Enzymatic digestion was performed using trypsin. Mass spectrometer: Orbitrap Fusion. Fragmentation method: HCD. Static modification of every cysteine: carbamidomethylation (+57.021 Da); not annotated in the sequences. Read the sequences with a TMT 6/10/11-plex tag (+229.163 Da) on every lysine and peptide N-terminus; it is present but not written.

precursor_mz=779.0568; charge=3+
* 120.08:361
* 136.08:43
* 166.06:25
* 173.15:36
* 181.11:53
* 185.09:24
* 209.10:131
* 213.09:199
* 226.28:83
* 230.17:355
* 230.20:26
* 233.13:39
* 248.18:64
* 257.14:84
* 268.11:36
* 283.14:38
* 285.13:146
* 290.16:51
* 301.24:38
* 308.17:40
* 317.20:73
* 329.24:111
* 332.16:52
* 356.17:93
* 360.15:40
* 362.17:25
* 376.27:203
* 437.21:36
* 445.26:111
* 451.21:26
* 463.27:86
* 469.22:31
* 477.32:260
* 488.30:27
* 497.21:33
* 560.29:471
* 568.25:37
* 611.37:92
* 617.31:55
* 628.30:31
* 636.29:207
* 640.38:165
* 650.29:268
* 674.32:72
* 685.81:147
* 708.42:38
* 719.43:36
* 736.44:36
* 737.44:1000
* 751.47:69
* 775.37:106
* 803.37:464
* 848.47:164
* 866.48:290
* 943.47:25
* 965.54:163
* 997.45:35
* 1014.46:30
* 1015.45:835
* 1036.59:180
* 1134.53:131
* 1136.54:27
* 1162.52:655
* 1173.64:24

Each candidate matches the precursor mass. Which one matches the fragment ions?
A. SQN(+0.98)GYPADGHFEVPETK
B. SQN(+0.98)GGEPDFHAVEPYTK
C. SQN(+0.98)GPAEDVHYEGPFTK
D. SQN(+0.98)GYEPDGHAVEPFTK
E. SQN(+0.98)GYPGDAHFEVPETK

Best fit: B

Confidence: 99%
Peak assignments: 120.08 (imm F) | 136.08 (imm Y) | 181.11 (internal HA-CO) | 185.09 (internal PD-CO) | 209.10 (internal HA) | 213.09 (internal PD) | 230.17 (intact tag) | 257.14 (internal FH-CO) | 285.13 (internal FH) | 308.17 (internal HAV) | 317.20 (b1) | 356.17 (internal FHA) | 360.15 (internal PDF) | 362.17 (internal PYT) | 376.27 (y1) | 437.21 (internal HAVE) | 445.26 (b2) | 477.32 (y2) | 497.21 (internal PDFH) | 560.29 (b3) | 568.25 (internal PDFHA) | 617.31 (b4) | 640.38 (y3) | 650.29 (b10^2) | 674.32 (b5) | 685.81 (b11^2) | 719.43 (y4-H2O) | 737.44 (y4) | 775.37 (a6) | 803.37 (b6) | 848.47 (y5-H2O) | 866.48 (y5) | 965.54 (y6) | 997.45 (b8-H2O) | 1015.45 (b8) | 1036.59 (y7) | 1134.53 (a9) | 1162.52 (b9) | 1173.64 (y8)